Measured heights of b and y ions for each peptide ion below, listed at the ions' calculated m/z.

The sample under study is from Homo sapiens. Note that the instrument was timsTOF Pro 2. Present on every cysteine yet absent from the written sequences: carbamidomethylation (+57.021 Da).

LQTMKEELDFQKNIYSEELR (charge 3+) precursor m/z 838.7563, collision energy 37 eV
242.150 89 b2
288.203 54 y2
343.198 100 b3
455.237 49 y7^2
474.238 53 b4
512.259 54 y8^2
544.768 32 b9^2
576.306 49 y9^2
618.302 31 b10^2
633.320 80 y5
713.870 65 y11^2
731.376 60 b6
746.379 78 b12^2
796.384 65 y6
827.925 74 y13^2
859.943 60 b14^2
860.418 63 b7
892.447 47 y14^2
909.468 49 y7
956.968 25 y15^2
973.502 28 b8
1021.015 33 y16^2
1023.511 77 y8
1086.536 16 y17^2
1088.529 38 b9
1137.060 48 y18^2
1151.605 62 y9
1235.598 31 b10
1363.656 77 b11
1541.759 51 y12
1654.844 48 y13

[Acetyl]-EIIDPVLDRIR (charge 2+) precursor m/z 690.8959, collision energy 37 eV
559.331 99 y4
672.415 69 y5
709.377 100 b6
771.484 35 y6
868.536 27 y7
1096.647 15 y9

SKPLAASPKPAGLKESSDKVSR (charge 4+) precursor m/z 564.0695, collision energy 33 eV
313.187 71 b3
489.314 24 y4
603.328 100 y11^2
687.373 81 y13^2
691.373 30 y6
752.430 26 b8
778.405 39 y7
799.947 28 y15^2
907.448 42 y8
1373.738 43 y13

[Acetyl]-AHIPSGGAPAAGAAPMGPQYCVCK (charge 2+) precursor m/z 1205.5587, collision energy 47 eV
364.198 47 b3
406.212 100 y3
548.283 36 b5
605.304 49 b6
733.363 25 b8
954.417 15 y7
972.490 28 b11
1011.439 12 y8
1171.585 77 b14
1239.532 15 y10
1310.569 15 y11
1677.755 25 y16

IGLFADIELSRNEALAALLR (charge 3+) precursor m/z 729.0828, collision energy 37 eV
284.197 75 b3
431.265 14 b4
502.302 95 b5
543.361 28 y5
607.354 31 y11^2
608.340 13 b11^2
617.329 26 b6
656.445 16 y6
663.896 40 y12^2
727.482 24 y7
728.418 28 y13^2
729.883 28 b13^2
730.413 46 b7
784.960 100 y14^2
842.473 49 y15^2
856.525 11 y8
877.992 53 y16^2
951.526 99 y17^2
970.568 29 y9
972.540 25 b9
1008.068 28 y18^2
1036.579 25 y19^2